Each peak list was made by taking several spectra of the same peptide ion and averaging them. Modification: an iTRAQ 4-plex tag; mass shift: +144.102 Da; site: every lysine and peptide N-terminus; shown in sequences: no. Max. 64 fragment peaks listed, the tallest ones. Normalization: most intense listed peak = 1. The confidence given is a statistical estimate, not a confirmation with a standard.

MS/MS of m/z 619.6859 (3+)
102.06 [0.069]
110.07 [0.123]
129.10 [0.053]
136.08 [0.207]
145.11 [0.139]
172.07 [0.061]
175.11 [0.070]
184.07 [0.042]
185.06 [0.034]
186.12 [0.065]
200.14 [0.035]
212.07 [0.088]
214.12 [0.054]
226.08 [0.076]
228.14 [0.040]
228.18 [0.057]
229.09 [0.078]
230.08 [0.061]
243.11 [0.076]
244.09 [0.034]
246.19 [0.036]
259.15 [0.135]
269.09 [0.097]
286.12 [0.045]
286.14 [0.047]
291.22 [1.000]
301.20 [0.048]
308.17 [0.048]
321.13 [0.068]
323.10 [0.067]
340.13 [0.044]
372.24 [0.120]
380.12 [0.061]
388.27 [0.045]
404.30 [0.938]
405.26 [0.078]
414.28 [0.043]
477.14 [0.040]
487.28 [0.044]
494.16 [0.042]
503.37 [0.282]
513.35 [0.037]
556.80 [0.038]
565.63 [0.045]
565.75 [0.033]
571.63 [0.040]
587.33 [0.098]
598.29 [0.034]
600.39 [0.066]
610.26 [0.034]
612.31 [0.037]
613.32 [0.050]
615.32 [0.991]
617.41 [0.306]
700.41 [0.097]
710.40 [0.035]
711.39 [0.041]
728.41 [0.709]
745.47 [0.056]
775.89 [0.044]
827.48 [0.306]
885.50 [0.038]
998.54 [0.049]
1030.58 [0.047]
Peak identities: y1 +K = 291.22, y2 +I = 404.30, y3 +V = 503.37, y4 +N = 617.41, y5 +Q = 745.47, y7²⁺ +NN = 487.28, y8 +G = 1030.58, b1 +N = 259.15, b2 +L = 372.24, b4 +NE = 615.32, b5 +L = 728.41, b6 +V = 827.48, b8 +GN = 998.54, y4-NH3 = 600.39, b5-H2O = 710.40, b5-NH3 = 711.39, a4 = 587.33, a5 = 700.41, internal GN = 172.07, internal NV-CO = 186.12, internal LN-CO = 200.14, internal NV = 214.12, internal NE-H2O = 226.08, internal LN = 228.14, internal NN = 229.09, internal NQ = 243.11, internal NE = 244.09, internal GNN = 286.12, immonium E = 102.06, cleaved tag = 145.11
Peptide candidates:
1. NLNELVGNNQNVIK (prob. 0.99)
Order not shown by the fragments: N3-E4

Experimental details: The sample was prepared from Plasmodium falciparum. The method of fragmentation was HCD.